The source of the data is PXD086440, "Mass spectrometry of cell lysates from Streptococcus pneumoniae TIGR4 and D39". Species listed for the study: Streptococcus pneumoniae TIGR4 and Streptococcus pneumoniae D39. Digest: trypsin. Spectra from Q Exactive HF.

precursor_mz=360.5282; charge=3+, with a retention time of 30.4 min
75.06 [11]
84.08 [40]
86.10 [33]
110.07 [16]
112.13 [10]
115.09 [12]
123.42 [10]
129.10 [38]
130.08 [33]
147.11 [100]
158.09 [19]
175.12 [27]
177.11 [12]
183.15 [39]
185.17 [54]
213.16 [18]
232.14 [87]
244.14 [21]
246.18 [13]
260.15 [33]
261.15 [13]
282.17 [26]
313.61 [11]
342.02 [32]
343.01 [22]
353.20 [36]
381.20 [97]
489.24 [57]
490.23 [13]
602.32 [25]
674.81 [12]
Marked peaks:
mz,ion
86.10,imm(L/I)
110.07,imm(H)
158.09,y1-NH3+
175.12,y1+
232.14,y2+
244.14,b2+
353.20,a3+
381.20,b3+
489.24,y5+
602.32,y6+
Interpretation: RSHPLAADGR
Confidence in the match: 99%
PTMs: none
Molecular formula: C44H74N18O14
Monoisotopic mass: 1078.5632 Da
Mass error: -0.4 ppm
Backbone bonds with an ion: 6 of 9
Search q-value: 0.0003
Protein: Nucleotide-binding protein SPD_1396 (SPD_1396, Q04JI2)
Neutral mass: 1078.563 Da